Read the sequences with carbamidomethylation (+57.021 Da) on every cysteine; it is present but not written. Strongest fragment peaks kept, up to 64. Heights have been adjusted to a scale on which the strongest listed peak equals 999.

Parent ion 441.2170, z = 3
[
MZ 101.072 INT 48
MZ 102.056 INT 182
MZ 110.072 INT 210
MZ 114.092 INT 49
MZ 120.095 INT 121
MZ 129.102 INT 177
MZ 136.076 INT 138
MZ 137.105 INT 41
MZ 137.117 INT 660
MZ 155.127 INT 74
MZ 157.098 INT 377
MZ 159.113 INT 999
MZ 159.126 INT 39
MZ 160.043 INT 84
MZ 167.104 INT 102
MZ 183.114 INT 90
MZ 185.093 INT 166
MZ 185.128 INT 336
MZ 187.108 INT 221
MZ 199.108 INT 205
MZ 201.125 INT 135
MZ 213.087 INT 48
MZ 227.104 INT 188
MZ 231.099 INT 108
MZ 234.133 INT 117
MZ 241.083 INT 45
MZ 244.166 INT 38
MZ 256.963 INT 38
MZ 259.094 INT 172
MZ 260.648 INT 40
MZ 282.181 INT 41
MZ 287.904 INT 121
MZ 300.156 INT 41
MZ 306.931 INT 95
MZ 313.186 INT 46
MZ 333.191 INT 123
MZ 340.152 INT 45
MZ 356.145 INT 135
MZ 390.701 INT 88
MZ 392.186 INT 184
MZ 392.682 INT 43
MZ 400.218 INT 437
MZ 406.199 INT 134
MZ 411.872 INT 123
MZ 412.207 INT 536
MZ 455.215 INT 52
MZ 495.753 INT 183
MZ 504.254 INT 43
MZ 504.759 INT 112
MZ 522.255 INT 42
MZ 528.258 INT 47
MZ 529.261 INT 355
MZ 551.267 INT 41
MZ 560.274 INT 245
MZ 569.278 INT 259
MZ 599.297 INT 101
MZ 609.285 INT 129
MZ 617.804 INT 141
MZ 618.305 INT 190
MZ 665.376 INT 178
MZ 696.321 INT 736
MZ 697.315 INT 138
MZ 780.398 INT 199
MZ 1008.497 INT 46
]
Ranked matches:
* SPEEVDK(+8.01)ESQR(+10.01) (firm)
Chemical formula: C40[13C]12H86N10[15N]6O23
Calculated monoisotopic mass: 1320.6276 Da
Precursor error: +1.2 ppm
Cleavages seen: 9 of 10
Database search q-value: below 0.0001
From protein: Nestin (NES, P48681)
Protein positions: 905-915
Order not shown by the fragments: E4-V5
Ion assignments: Q immonium = 101.072, E immonium = 102.056, y2++ = 157.098, b2 = 185.093, y1 = 185.128, y2 = 313.186, y5++ = 333.191, PEE internal = 356.145, y6++ = 390.701, y3 = 400.218, y10+++ = 412.207, PEEV internal = 455.215, y8-H2O++ = 495.753, y8++ = 504.759, y4 = 529.261, y9-H2O++ = 560.274, y9++ = 569.278, y10-NH3++ = 609.285, y10++ = 617.804, y10++ M+1 = 618.305, y5 = 665.376, y6 = 780.398, y8 = 1008.497

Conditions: Sample details: organism: Homo sapiens; hepatitis C virus; strain: Huh7.5; material: cell lysate streptavidin pull-down; extract: biotinylated proteins, streptavidin enrichment, in-gel trypsin digest. The digestion used trypsin. These are HCD spectra acquired on Q Exactive.